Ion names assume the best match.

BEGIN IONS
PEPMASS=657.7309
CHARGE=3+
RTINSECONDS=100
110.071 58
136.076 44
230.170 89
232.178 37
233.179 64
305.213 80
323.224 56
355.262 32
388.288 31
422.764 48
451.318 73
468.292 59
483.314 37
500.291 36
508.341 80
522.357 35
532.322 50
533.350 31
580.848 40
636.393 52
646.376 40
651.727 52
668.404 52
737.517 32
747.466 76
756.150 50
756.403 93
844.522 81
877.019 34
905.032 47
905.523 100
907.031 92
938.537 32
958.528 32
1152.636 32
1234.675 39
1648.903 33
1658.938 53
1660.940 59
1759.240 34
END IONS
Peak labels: [(451.32, "y1 +K[TMTpro]"), (508.34, "y2 +G"), (636.39, "y3 +Q"), (1234.68, "y9"), (737.52, "b1 +[TMTpro]-K[TMTpro]"), (483.31, "b3^2 +VE"), (668.40, "b7^2"), (651.73, "prec-H2O^3"), (305.21, "whole tag")]
Suggested sequence: [TMTpro]-K[TMTpro]VEGAQNQGK[TMTpro]
Probability: 99%
Runners-up: none in contention
Chemical formula: C67[13C]21H150N18[15N]6O25
Backbone bonds with an ion: 5 of 9
From protein: Ribosome-binding protein 1 (RRBP1, Q9P2E9)
Species: Homo sapiens
Order not fixed by the main ion series: V2-E3, G4-N7

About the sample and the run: The analysed material came from Homo sapiens. The protease used was trypsin. Fragmentation was carried out by HCD, with Orbitrap Astral as the instrument.